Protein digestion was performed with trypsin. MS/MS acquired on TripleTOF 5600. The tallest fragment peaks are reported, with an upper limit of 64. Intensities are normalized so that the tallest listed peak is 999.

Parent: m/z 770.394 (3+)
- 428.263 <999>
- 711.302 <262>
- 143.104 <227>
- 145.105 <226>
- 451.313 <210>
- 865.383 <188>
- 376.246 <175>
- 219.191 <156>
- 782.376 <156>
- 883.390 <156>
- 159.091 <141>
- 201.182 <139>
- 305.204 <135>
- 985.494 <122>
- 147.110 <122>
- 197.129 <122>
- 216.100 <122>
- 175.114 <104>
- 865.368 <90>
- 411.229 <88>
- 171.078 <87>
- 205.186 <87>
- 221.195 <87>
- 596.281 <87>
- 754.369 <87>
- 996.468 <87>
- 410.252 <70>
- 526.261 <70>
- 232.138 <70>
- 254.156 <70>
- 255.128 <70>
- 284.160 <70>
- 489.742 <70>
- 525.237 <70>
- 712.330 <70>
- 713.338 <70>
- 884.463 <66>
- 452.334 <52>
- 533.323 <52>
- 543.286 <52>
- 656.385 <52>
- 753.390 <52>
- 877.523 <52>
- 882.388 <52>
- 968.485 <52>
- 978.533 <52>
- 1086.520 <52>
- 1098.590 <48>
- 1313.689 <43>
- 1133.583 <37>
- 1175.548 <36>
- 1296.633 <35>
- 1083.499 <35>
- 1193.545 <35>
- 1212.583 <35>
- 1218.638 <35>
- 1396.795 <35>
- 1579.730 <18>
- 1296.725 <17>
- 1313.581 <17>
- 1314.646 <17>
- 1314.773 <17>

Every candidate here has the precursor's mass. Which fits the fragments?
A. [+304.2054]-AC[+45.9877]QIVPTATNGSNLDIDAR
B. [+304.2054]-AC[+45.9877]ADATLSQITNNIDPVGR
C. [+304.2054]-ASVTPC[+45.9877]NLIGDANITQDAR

Option: B; peptide: [+304.2054]-AC[+45.9877]ADATLSQITNNIDPVGR.

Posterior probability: 99%
Fragment matches:
y4	428.263
b4	711.302
b6-H2O	865.383
b1	376.246
b6	883.390
y9	985.494
PV internal	197.129
y4-NH3	411.229
b3	596.281
b7	996.468
y4-H2O	410.252
y5-NH3	526.261
y2	232.138
b2	525.237
y8	884.463
y5	543.286
y6	656.385
y7-NH3	753.390
y9-NH3	968.485
y10	1098.590
y12	1313.689
y12-NH3	1296.633
b8	1083.499
b9-H2O	1193.545